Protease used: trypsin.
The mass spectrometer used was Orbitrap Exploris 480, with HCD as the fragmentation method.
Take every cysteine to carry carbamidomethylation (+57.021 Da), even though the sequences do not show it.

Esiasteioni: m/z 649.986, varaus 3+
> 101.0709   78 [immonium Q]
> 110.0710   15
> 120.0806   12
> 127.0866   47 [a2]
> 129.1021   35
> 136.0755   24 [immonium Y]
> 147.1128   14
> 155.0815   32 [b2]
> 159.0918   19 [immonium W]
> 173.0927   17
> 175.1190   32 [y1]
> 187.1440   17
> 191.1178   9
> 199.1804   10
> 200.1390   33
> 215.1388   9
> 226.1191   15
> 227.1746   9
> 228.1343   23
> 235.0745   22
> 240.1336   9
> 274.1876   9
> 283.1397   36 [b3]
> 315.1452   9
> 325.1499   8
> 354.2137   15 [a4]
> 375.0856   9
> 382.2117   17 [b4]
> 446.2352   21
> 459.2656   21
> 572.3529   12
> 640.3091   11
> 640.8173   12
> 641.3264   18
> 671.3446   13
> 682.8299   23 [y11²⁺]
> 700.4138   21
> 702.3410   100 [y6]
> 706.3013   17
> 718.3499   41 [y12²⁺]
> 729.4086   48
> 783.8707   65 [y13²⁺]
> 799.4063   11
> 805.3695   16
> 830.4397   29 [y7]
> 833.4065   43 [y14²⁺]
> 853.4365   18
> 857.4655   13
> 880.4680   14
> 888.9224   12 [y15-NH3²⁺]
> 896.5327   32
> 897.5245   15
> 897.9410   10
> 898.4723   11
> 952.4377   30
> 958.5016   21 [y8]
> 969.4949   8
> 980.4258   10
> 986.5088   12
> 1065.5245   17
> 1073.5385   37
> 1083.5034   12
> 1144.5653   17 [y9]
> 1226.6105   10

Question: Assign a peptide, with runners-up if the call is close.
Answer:
1. GPQVMAGYWQKPEETAR (high, 99%)
Another precursor seems to contribute: ATDNPVQLGGGIR/2 at m/z 649.35, with 173.09 (b2) | 459.27 (y5) | 572.35 (y6) | 700.41 (y7) | 896.53 (y9)